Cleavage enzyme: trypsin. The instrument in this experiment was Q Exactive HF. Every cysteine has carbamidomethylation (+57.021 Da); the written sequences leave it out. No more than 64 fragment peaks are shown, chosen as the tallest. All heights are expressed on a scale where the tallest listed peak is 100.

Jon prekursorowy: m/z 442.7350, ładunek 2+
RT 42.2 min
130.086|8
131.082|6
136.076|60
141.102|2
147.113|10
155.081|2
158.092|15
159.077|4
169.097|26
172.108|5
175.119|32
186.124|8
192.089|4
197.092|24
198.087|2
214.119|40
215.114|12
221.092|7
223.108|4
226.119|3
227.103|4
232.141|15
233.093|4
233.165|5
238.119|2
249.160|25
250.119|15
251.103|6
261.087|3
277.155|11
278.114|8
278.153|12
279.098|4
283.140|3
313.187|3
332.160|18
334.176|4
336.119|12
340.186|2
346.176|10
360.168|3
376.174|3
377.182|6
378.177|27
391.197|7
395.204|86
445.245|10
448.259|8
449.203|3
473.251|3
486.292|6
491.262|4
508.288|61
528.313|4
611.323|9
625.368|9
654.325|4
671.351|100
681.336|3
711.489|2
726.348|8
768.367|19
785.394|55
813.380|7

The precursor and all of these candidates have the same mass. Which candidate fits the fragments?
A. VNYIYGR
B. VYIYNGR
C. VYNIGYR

Option A, VNYIYGR. Matches (b and y ions) = 8 for A, 3 for B and 5 for C.

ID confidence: 99%
Assignments: Y immonium (136.076), y1-NH3 (158.092), y1 (175.119), a2 (186.124), b2-NH3 (197.092), b2 (214.119), y2-NH3 (215.114), int. YG (221.092), y2 (232.141), int. YI-CO (249.160), int. NY-CO (250.119), int. YI (277.155), int. NY (278.114), int. IYG (334.176), b3 (377.182), y3-NH3 (378.177), int. NYI (391.197), y3 (395.204), y4-NH3 (491.262), y4 (508.288), y5-NH3 (654.325), y5 (671.351), y6-NH3 (768.367), y6 (785.394)